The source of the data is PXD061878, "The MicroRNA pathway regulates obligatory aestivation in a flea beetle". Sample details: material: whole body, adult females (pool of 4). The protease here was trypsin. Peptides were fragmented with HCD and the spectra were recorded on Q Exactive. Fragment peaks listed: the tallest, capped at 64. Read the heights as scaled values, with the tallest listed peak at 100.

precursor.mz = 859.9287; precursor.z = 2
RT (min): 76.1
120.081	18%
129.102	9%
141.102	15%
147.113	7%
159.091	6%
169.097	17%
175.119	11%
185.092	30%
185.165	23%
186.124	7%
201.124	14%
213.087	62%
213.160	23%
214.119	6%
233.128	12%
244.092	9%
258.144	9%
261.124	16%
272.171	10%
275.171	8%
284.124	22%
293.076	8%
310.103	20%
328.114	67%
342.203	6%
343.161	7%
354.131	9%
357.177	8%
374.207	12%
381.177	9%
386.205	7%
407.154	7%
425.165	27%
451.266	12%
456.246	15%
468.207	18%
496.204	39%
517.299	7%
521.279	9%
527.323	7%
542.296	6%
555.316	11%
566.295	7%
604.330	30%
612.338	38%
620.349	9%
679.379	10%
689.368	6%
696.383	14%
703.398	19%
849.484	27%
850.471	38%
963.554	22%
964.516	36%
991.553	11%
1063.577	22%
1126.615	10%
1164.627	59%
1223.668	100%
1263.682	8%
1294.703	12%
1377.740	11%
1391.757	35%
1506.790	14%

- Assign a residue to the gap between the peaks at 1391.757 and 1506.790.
  Gap 115.033: aspartate (D), residue mass 115.027.

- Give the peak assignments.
  1223.668	y10
328.114	b3
213.087	b2
496.204	b5
612.338	y10^2
850.471	y7
1391.757	y12
185.092	a2
604.330	y5
425.165	b4
963.554	y8
284.124	int DPA
310.103	b3-H2O
703.398	y6
468.207	a5
120.081	F immonium
169.097	int PA
261.124	int PY
141.102	int PA-CO
1506.790	y13
201.124	int SL
696.383	y12^2
1294.703	y11
374.207	int PYL
233.128	int PY-CO
1126.615	y9
620.349	int PYLFV
129.102	y1-H2O
258.144	y2-NH3
521.279	int PYLF
381.177	int PDPA
275.171	y2
517.299	y4
147.113	y1
407.154	b4-H2O
386.205	y3-H2O
542.296	int PAPYL
689.368	int PAPYLF

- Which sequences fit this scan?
  #1 DPDPAPYLFVSLEQK 90%

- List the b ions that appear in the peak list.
  b2, b3, b4 and b5.

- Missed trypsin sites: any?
  None present.